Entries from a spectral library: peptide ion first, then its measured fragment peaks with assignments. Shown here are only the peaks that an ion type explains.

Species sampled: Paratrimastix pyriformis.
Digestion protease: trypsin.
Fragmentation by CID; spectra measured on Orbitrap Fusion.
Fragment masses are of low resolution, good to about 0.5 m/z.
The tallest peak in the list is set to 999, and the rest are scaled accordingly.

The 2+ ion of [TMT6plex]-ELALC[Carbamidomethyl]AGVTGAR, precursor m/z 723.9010
331.3 149 a1
359.3 471 b1
472.4 454 b2
543.3 542 b3
560.3 177 y6
631.4 215 y7
656.4 411 b4
715.0 999 prec-H2O++
791.4 490 y8
792.4 178 y8 iso1
816.5 213 b5
887.5 170 b6
904.5 451 y9
944.6 296 b7
975.6 547 y10
1043.7 274 b8
1088.7 623 y11
1272.8 144 b11
Est. probability: 0.99

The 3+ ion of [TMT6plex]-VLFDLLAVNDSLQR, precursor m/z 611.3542
303.3 131 y2
416.3 185 y3 or y7++
451.7 108 y8++
465.8 828 b6++
501.2 999 b7++
503.3 133 y4
508.3 62 y9++
550.8 954 b8++
572.4 64 b3-NH3
618.3 92 y5
665.3 131 b10++
704.3 110 b4
708.8 170 b11++
714.4 61 y6-H2O
715.3 100 y6-NH3
732.3 801 y6
756.5 296 b12-H2O++
817.5 523 b5
818.4 60 b5 iso1
831.4 427 y7
902.4 184 y8
903.5 68 y8 iso1
930.6 161 b6
1001.7 263 b7
1100.7 82 b8
Est. probability: 0.99

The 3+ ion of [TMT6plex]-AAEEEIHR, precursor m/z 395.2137
175.1 239 y1
277.9 157 y4++
312.2 264 y2
342.5 143 y5++
372.3 221 b2
389.4 999 prec-H2O+++
425.3 179 y3
501.3 271 b3
502.5 110 b3 iso1
505.4 145 b7++
554.3 153 y4
630.4 184 b4
759.4 156 b5
Est. probability: 0.99